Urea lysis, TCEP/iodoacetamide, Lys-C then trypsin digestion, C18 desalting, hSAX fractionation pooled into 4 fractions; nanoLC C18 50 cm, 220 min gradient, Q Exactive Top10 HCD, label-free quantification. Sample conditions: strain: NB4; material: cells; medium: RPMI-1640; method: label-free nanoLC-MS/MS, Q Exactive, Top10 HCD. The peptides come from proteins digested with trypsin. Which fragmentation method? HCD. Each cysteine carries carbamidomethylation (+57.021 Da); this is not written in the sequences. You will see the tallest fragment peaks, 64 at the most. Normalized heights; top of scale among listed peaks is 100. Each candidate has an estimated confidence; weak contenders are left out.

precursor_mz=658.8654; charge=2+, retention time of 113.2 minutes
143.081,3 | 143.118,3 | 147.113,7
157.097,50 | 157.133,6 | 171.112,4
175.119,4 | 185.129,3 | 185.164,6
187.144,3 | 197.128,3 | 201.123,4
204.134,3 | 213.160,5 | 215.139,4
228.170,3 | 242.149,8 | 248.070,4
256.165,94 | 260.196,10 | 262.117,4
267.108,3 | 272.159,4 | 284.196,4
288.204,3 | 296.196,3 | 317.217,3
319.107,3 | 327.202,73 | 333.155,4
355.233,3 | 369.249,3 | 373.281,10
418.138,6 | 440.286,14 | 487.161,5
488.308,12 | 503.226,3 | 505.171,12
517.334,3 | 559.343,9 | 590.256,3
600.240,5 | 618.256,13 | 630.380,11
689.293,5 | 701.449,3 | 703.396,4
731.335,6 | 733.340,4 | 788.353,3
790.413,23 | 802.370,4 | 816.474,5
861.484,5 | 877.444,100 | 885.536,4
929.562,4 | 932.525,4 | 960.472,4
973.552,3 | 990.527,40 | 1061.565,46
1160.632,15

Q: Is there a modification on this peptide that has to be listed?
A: Yes, the peptide bears carbamylation on the N-terminus.

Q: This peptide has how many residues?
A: It contains 12 residues.

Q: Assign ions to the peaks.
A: 147.113 (y1+ +K), 260.196 (y2+ +L), 373.281 (y3+ +I), 488.308 (y4+ +D), 559.343 (y5+ +A), 630.380 (y6+ +A), 790.413 (y7+ +C), 877.444 (y8+ +S), 990.527 (y9+ +I), 1061.565 (y10+ +A), 1160.632 (y11+ +V), 157.097 (b1+ +(carb)-I), 256.165 (b2+ +V), 327.202 (b3+ +A), 440.286 (b4+ +I), 228.170 (a2+), 143.081 (AA internal), 143.118 (VA-CO internal), 157.133 (AI-CO internal), 171.112 (VA internal), 185.129 (AI internal), 201.123 (IS internal), 248.070 (SC internal), 272.159 (AIS internal), 284.196 (VAI internal), 319.107 (SCA internal), 418.138 (CAAD internal)

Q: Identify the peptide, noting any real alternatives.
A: (carb)-IVAISCAADILK (0.99)

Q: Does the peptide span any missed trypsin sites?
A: No.

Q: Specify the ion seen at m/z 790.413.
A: The signal at m/z 790.413 is annotated y7+: the last 7 residues (CAADILK), charge 1+.